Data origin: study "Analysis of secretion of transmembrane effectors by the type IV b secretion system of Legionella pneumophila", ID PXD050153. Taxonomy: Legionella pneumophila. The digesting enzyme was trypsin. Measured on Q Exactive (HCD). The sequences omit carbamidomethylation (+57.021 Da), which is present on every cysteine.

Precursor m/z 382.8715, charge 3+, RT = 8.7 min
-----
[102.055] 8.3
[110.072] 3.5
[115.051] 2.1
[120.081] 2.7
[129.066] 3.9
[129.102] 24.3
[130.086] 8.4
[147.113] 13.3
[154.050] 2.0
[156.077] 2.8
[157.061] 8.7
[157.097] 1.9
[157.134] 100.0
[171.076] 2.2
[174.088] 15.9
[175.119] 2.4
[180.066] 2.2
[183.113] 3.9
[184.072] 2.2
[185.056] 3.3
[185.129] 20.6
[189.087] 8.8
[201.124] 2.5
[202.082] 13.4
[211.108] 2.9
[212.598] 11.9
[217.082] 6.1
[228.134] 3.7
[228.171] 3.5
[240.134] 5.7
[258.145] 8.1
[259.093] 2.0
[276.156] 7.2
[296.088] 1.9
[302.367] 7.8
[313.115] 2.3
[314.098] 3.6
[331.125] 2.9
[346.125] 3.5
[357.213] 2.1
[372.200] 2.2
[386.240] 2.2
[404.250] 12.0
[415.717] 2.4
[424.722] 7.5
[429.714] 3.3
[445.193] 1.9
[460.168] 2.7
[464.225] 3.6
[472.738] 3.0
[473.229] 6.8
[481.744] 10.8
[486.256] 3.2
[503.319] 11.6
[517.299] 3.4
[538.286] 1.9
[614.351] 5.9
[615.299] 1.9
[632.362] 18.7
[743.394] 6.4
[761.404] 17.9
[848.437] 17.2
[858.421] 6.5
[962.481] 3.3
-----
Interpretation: ALNSEEVKEK [0.99]
Mods: none
Calculated mass: 1145.5928 Da
Bond coverage: 9 of 9
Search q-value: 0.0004
Neutral mass: 1145.593 Da
Peak annotations: 102.055 (imm E), 129.102 (y1-H2O), 130.086 (y1-NH3), 147.113 (y1), 157.134 (a2), 174.088 (NS-CO internal), 184.072 (NS-H2O internal), 185.129 (b2), 189.087 (SE-CO internal), 202.082 (NS internal), 217.082 (SE internal), 228.134 (LN internal), 228.171 (VK internal), 258.145 (y2-H2O), 259.093 (EE internal), 276.156 (y2), 313.115 (NSE-H2O internal), 331.125 (NSE internal), 346.125 (SEE internal), 357.213 (EVK internal), 372.200 (y6-H2O^2), 386.240 (y3-H2O), 404.250 (y3), 415.717 (y7-H2O^2), 424.722 (y7^2), 445.193 (SEEV internal), 460.168 (NSEE internal), 472.738 (y8-H2O^2), 473.229 (y8-NH3^2), 481.744 (y8^2), 486.256 (EEVK internal), 503.319 (y4), 538.286 (y9^2), 614.351 (y5-H2O), 632.362 (y5), 743.394 (y6-H2O), 761.404 (y6), 848.437 (y7), 962.481 (y8)